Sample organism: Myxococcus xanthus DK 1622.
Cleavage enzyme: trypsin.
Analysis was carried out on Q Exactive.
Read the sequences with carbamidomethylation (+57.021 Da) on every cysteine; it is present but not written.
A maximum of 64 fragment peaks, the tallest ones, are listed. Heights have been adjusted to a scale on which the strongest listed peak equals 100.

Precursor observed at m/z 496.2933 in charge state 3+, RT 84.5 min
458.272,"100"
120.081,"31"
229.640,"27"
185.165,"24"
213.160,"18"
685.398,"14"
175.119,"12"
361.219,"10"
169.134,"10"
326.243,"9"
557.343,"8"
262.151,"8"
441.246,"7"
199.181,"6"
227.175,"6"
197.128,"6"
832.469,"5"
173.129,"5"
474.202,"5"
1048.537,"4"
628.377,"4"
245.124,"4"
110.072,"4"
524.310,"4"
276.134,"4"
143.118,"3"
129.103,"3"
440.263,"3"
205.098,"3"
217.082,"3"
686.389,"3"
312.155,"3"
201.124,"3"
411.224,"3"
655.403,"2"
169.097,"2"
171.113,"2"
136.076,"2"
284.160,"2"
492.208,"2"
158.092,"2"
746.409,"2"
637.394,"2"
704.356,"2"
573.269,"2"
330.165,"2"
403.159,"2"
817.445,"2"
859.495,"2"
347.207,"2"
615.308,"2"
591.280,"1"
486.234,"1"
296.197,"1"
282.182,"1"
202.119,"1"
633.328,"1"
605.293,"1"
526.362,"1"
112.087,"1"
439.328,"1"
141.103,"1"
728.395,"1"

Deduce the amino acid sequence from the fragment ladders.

Converting the precursor at m/z 496.2933 (3+) to neutral mass gives 1485.858 Da.

Series: y; read from: C-terminus; start: water plus a proton (19.018):
y1 175.119: +156.101 = R
y2 262.151: +87.032 = S
y3 361.219: +99.068 = V
y4 458.272: +97.053 = P
y5 557.343: +99.071 = V
y6 628.377: +71.034 = A
y7 685.398: +57.021 = G
y8 832.469: +147.071 = F
y10 1048.537: +216.068 = a gap that could be D + T, or E + S
What is left from the last y ion to MH+: 438.33 = residues left unassigned

b series, read from the N-terminus, beginning at a proton (1.007):
b2 213.160: +212.153 = a gap that could be L/I + V
b3 326.243: +113.083 = L/I
b4 439.328: +113.085 = L/I
b5 526.362: +87.034 = S
b6 655.403: +129.041 = E
b8 859.495: +204.092 = a gap that could be F + G

Combined: {212.153}LLSEFGAVPVSR. These steps give only the mass of each gap. Any L could be I.

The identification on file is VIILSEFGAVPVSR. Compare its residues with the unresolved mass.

VI weighs 212.152, for the gap of 212.153.
Total: 1485.856 Da calculated, 1485.858 Da from the precursor.

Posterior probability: 99%
Peak annotations: 175.12 y1 +R | 262.15 y2 +S | 361.22 y3 +V | 458.27 y4 +P | 229.64 y4++ | 557.34 y5 +V | 628.38 y6 +A | 685.40 y7 +G | 832.47 y8 +F | 1048.54 y10 +SE | 213.16 b2 +VI | 326.24 b3 +I | 439.33 b4 +L | 526.36 b5 +S | 655.40 b6 +E | 859.50 b8 +FG | 158.09 y1-NH3 | 245.12 y2-NH3 | 440.26 y4-H2O | 441.25 y4-NH3 | 637.39 b6-H2O | 185.17 a2 | 143.12 internal AV-CO | 169.13 internal VP-CO | 171.11 internal AV | 173.13 internal LS-CO | 197.13 internal VP | 199.18 internal II-CO | 201.12 internal LS | 205.10 internal FG | 217.08 internal SE | 227.18 internal II | 276.13 internal FGA | 284.16 internal PVS | 296.20 internal VPV | 312.16 internal LSE-H2O | 330.17 internal LSE | 112.09 Imm-R-NH3 | 120.08 Imm-F